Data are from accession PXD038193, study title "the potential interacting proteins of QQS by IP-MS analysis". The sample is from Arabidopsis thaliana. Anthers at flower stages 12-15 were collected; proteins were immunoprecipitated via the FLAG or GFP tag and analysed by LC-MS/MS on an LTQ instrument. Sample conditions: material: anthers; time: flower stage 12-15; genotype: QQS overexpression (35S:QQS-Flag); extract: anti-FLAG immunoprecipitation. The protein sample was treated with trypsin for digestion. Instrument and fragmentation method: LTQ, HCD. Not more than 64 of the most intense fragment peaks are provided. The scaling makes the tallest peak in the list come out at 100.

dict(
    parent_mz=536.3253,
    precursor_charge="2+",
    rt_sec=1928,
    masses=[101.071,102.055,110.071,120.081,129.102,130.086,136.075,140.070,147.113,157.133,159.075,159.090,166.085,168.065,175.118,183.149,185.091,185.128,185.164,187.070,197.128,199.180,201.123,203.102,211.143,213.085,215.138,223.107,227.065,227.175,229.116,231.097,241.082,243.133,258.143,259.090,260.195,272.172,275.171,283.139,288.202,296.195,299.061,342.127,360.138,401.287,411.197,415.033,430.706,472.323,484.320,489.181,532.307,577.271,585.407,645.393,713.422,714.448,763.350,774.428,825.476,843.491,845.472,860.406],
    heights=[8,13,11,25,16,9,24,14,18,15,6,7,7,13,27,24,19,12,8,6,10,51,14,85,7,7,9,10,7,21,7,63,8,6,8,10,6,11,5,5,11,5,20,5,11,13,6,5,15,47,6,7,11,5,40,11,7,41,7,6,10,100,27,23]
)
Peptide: LLAELGSIQK
ID confidence: 0.99
Competing matches: nothing close
Elemental formula: C48H86N12O15
Intensity explained: 19%
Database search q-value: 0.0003
Neutral mass: 1070.636 Da
Ion assignments:
a2 199.180
y8 845.472
b2 227.175
y1 147.113
y1-H2O 129.102
imm(E) 102.055
y5 532.307
y6 645.393
y1-NH3 130.086
imm(Q) 101.071
y2-NH3 258.143
y7 774.428
y2 275.171
Likely co-fragmented peptide: TEEEIALLR (2+, m/z 537.30): y1 175.118, b2 231.097, y2 288.202, b3 360.138, y3 401.287, y4 472.323, b4 489.181, y5 585.407, y6 714.448, y7 843.491